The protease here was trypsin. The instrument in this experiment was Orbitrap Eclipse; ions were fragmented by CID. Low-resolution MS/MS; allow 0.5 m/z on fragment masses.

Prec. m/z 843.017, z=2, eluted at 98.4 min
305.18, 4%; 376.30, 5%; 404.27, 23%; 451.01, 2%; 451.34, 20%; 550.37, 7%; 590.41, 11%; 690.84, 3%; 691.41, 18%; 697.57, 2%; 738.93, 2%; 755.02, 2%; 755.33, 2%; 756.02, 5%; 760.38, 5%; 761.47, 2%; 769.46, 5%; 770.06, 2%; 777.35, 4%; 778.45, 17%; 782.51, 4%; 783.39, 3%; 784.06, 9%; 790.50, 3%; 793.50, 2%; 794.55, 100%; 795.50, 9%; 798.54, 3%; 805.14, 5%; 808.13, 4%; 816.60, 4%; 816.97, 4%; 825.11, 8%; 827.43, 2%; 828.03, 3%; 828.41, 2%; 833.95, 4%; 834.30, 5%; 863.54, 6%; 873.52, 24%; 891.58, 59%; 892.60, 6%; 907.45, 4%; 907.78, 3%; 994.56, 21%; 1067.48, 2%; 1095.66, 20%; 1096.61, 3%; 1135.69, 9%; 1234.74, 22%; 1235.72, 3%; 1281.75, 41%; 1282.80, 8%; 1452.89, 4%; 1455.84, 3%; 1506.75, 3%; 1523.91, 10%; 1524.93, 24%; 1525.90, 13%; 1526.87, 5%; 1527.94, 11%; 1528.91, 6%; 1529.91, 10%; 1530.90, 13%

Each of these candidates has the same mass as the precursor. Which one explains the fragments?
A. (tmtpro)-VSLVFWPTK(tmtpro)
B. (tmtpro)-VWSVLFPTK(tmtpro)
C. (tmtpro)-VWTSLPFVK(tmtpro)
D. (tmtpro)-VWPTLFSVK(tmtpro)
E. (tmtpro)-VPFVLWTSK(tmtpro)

C = (tmtpro)-VWTSLPFVK(tmtpro). Matching the b and y ions to the spectrum gives 4 for A, 6 for B, 15 for C, 9 for D and 5 for E.

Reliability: 0.99
Peak assignments: 794.55 = y4 | 891.58 = b5 | 1281.75 = y8 | 873.52 = b5-H2O | 404.27 = b1 | 1234.74 = b8 | 994.56 = y6 | 1095.66 = y7 | 451.34 = y1 | 691.41 = b3 | 778.45 = b4 | 590.41 = b2 | 1135.69 = b7 | 795.50 = y4 isotope | 1282.80 = y8 isotope | 550.37 = y2 | 863.54 = a5 | 892.60 = b5 isotope | 376.30 = a1 | 760.38 = b4-H2O | 907.45 = y5 | 1096.61 = y7 isotope | 1235.72 = b8 isotope | 697.57 = y3